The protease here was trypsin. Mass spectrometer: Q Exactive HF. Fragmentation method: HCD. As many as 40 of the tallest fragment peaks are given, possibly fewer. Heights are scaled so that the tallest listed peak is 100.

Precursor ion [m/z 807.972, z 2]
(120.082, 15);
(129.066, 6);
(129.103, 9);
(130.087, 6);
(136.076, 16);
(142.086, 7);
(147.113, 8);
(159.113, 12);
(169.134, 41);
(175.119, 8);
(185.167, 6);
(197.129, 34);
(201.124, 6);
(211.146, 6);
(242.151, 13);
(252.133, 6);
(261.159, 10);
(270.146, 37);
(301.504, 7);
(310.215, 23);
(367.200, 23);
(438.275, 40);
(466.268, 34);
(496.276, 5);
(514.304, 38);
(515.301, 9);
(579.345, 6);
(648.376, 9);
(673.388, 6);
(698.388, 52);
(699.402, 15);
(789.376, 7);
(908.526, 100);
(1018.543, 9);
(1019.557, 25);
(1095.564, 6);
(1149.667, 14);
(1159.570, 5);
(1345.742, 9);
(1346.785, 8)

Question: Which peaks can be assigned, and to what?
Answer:
mz,ion
147.113,y1
261.159,y3
514.304,y6
698.388,y8
908.526,y10
1149.667,y12
142.086,b1
270.146,b2
367.200,b3
466.268,b4
579.345,b5
129.103,y1-H2O
130.087,y1-NH3
1019.557,y11-NH3
252.133,b2-H2O
242.151,a2
438.275,a4
169.134,int. PV-CO
197.129,int. PV
211.146,int. PL
310.215,int. PVL

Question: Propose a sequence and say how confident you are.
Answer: [Formyl]-LQPVLQPLPSPGVGGK (highly likely, 90%)

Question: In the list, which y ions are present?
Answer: y1, y3, y6, y8, y10 and y12.